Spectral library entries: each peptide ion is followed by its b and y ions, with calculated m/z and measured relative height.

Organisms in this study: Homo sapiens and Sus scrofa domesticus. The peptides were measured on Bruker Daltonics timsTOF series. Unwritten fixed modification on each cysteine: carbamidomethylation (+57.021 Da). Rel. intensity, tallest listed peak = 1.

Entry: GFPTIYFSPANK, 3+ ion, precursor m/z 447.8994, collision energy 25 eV
261.156 0.556 y2
332.193 0.556 y3
429.246 0.549 y4
516.278 1.000 y5
516.282 0.059 b5
569.301 0.458 y10++
663.346 0.359 y6
679.345 0.412 b6
826.409 0.438 y7
826.413 0.497 b7
939.493 0.065 y8
1040.541 0.301 y9

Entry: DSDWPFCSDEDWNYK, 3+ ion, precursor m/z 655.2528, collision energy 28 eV
310.176 0.927 y2
318.093 0.773 b3
424.219 0.364 y3
504.173 0.491 b4
601.225 0.809 b5
608.732 0.673 y9++
610.298 0.409 y4
682.267 1.000 y10++
725.325 0.436 y5
730.793 0.582 y11++
748.294 0.727 b6
854.368 0.446 y6
908.324 0.900 b7
969.395 0.664 y7
1056.427 0.818 y8
1216.458 0.200 y9

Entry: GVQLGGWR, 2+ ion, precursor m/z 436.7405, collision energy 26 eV
285.156 0.169 b3
418.220 0.239 y3
475.241 1.000 y4
588.325 0.491 y5
716.384 0.523 y6

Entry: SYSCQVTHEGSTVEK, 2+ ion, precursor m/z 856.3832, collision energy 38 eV
276.155 0.765 y2
338.135 0.868 b3
620.325 0.706 y6
749.368 0.868 y7
826.340 0.603 b7
886.427 0.735 y8
987.474 1.000 y9
1086.543 0.824 y10
1374.632 0.265 y12
1461.664 0.588 y13
1565.654 0.824 b14

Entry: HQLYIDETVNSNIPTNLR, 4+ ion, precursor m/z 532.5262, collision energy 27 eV
266.125 0.947 b2
379.209 0.853 b3
500.740 0.863 b8++
503.294 0.790 y4
542.272 0.589 b4
600.346 1.000 y5
655.356 0.263 b5
713.430 0.326 y6
764.376 0.095 b13++
770.383 0.474 b6
1000.473 0.748 b8
1028.548 0.400 y9

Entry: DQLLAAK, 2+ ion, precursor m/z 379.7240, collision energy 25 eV
244.093 0.852 b2
357.177 0.704 b3
402.271 0.629 y4
515.355 0.691 y5
541.298 0.642 b5
643.414 1.000 y6

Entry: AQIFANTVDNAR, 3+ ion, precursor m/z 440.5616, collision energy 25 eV
313.187 0.187 b3
360.199 0.275 y3
460.255 0.212 b4
475.226 1.000 y4
531.293 0.165 b5
574.294 0.478 y5
645.336 0.228 b6
675.342 0.522 y6
746.383 0.092 b7
789.385 0.177 y7
860.422 0.225 y8